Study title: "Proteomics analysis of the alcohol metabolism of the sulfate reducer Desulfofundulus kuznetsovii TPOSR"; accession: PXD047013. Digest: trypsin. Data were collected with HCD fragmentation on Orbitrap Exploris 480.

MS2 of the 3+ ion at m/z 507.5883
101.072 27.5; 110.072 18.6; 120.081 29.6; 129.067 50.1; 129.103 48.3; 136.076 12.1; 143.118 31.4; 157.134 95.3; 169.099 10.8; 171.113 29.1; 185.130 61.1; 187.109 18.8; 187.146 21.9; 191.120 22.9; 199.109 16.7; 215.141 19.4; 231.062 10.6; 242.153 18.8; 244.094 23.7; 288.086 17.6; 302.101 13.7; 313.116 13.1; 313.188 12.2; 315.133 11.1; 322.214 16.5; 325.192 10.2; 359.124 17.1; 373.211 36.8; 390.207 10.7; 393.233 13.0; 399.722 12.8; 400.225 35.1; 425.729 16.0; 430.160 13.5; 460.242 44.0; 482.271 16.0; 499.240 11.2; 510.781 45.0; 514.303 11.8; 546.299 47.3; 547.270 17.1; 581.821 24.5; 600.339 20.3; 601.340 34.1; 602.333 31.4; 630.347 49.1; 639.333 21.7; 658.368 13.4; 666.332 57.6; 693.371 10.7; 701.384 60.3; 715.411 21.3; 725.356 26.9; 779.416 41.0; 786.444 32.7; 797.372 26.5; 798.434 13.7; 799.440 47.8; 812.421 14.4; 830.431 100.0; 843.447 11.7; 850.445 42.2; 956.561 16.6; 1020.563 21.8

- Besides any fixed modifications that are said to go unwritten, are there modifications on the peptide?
  Yes, it carries oxidation on M14.

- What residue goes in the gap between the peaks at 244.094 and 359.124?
  Subtraction gives 115.030, which matches the residue mass of aspartate (D) (115.027).

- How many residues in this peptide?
  15 residues in total.

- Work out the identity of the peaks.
  666.332 y5 | 779.416 y6 +I | 390.207 y6++ | 850.445 y7 +A | 425.729 y7++ | 482.271 y8++ +L | 1020.563 y9 +G | 510.781 y9++ | 546.299 y10++ +A | 581.821 y11++ +A | 639.333 y12++ +D | 725.356 y14++ +GD | 129.067 b2 +AG | 244.094 b3 +D | 359.124 b4 +D | 430.160 b5 +A | 602.333 y5-CH4SO | 715.411 y6-CH4SO | 956.561 y9-CH4SO | 514.303 y10-CH4SO++ | 101.072 a2 | 242.153 internal AGL | 288.086 internal GDD | 302.101 internal DDA | 313.188 internal AAGL | 315.133 internal DAAG

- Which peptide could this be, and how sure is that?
  1) AGDDAAGLAISEKM(+15.99)R (prob. 99%)

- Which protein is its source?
  Flagellin (SAMN02745219_02768, A0A1M6K292, Desulfofundulus thermosubterraneus), residues 39 to 53.

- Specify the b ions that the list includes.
  b2, b3, b4 and b5.

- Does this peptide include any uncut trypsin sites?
  The enzyme failed to cut after K13, giving a count of 1.